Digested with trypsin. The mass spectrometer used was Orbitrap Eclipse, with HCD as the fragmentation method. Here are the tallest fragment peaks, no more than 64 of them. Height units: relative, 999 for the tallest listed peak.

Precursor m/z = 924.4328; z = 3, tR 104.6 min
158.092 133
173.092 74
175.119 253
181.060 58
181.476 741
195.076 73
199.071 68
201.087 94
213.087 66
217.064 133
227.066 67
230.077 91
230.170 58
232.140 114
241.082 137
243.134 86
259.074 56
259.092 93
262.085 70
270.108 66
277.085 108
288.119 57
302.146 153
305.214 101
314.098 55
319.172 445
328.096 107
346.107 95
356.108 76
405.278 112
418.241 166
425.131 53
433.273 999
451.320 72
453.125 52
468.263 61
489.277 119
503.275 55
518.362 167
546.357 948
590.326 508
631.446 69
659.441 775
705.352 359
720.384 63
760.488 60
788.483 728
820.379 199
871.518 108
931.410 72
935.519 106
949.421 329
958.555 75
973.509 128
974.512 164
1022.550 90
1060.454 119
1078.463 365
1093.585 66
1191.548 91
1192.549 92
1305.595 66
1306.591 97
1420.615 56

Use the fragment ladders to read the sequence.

Taking the precursor at m/z 924.4328 with its charge of 3+, we get a neutral mass of 2770.277 Da.

y ladder (C-terminus first), start = water + proton (19.018):
y1 175.119: +156.101 = R
y2 232.140: +57.021 = G
y3 319.172: +87.032 = S
y4 418.241: +99.069 = V
y5 489.277: +71.036 = A
y6 590.326: +101.049 = T
y7 705.352: +115.026 = D
y8 820.379: +115.027 = D
y9 949.421: +129.042 = E
y10 1078.463: +129.042 = E
y11 1191.548: +113.085 = L/I
y12 1305.595: +114.047 = N
y13 1420.615: +115.020 = D
From the last y ion to the intact peptide (MH+): 1350.67 = a gap, not read here

With a proton (1.007) as the starting point, the b ladder from the N-terminus reads:
b1 433.273: +432.266 = Q with the terminal +304.21
b2 546.357: +113.084 = L/I
b3 659.441: +113.084 = L/I
b4 788.483: +129.042 = E
b5 935.519: +147.036 = M(+15.99)
b6 1022.550: +87.031 = S
b7 1093.585: +71.035 = A

From b 1093.585, y 1420.615 and the neutral mass: 258.09 = maybe E + E

Sequence with mass gaps: [+304.2071]-QLLEM[+15.9949]SA(258.09 Da)DNLEEDDTAVSGR. Any L could be I.

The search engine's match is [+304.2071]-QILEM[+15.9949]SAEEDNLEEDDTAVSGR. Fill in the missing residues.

258.09: EE, 258.085 by calculation
Calculated mass 2770.278 Da; observed 2770.277 Da.

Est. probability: 0.99
Identified fragments: y1-NH3 at 158.09, internal TA at 173.09, y1 at 175.12, internal AE at 201.09, internal DN at 230.08, y2 at 232.14, internal EE-H2O at 241.08, internal LE at 243.13, internal EM[+15.9949]-H2O at 259.07, internal EE at 259.09, internal SAE-H2O at 270.11, internal EM[+15.9949] at 277.09, internal SAE at 288.12, y3-NH3 at 302.15, tag ion at 305.21, y3 at 319.17, a1 at 405.28, y4 at 418.24, b1 at 433.27, y5 at 489.28, a2 at 518.36, b2 at 546.36, y6 at 590.33, a3 at 631.45, b3 at 659.44, y7 at 705.35, a4 at 760.49, b4 at 788.48, y8 at 820.38, b5-CH4SO at 871.52, y9-H2O at 931.41, b5 at 935.52, y9 at 949.42, b6-CH4SO at 958.56, b6 at 1022.55, y10-H2O at 1060.45, y10 at 1078.46, b7 at 1093.59, y11 at 1191.55, y11 13C at 1192.55, y12 at 1305.60, y12 13C at 1306.59, y13 at 1420.62